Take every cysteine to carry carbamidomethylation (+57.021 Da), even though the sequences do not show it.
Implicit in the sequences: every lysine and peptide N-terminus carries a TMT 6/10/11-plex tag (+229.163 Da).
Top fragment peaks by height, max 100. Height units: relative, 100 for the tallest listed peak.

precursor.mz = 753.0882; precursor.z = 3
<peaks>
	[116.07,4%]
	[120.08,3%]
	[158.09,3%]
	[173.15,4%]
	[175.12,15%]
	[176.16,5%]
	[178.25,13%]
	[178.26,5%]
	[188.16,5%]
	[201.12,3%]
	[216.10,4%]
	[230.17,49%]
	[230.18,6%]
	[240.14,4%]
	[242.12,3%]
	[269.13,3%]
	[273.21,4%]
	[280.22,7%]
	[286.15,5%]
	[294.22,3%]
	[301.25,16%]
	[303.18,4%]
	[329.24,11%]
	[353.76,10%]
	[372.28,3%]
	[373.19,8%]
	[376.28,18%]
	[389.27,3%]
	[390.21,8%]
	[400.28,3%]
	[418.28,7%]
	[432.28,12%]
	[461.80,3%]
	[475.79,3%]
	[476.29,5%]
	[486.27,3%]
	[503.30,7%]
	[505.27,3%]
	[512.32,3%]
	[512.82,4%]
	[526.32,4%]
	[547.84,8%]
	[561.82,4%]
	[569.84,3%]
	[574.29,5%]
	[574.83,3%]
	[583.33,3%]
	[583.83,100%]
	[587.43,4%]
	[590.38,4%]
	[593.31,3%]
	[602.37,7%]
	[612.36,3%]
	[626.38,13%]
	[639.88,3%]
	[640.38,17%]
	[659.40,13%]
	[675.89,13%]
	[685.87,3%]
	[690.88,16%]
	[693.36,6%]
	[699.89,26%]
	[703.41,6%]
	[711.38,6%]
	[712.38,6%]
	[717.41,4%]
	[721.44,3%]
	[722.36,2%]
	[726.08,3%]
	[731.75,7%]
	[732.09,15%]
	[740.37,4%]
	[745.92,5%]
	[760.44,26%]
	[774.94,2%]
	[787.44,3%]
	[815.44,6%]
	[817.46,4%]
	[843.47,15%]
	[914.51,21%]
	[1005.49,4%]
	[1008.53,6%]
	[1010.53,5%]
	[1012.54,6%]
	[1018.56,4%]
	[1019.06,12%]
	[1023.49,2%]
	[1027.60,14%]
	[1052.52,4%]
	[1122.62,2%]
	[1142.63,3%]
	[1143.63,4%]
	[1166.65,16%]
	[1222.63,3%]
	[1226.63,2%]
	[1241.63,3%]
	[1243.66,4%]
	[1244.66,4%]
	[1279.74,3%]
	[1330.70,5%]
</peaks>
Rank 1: KFESTDIAM[+15.9949]GTVISQR
Chance of being right: 0.99
Chemical formula: C92[13C]8H167N23[15N]2O31S; Calculated mass: 2256.2190 Da; Cleavages seen: 14 of 15; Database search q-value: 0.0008; Observed mass: 2256.243 Da; Residues the ladder does not order: F2-E3
Interpreted peaks:
imm(F)	120.08
y(1)-17	158.09
y(1)	175.12
cleaved tag	230.17
y(2)-17	286.15
b(1)^2	294.22
y(2)	303.18
y(3)-17	373.19
y(3)	390.21
b(3)^2	432.28
b(4)^2	475.79
y(4)-17	486.27
y(4)	503.30
b(5)^2	526.32
b(6)-18^2	574.83
b(6)^2	583.83
b(1)	587.43
y(5)	602.37
b(7)^2	640.38
b(8)^2	675.89
y(6)	703.41
precursor-64^3	731.75
precursor-64^3 iso1	732.09
y(7)	760.44
y(8)-64	843.47
y(9)-64	914.51
y(10)-64	1027.60
y(11)-64	1142.63
y(11)-64 iso1	1143.63
b(6)	1166.65
b(7)	1279.74
y(13)-64	1330.70

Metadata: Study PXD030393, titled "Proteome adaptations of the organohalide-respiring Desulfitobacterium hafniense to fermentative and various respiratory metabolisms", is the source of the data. The analysed material came from Desulfitobacterium hafniense DCB-2. The sample: strain: DCB-2; material: cells; extract: OFF-Gel peptide fraction; fraction: 06. The digest was prepared with trypsin. Instrument: Orbitrap Fusion Lumos (fragmentation by HCD).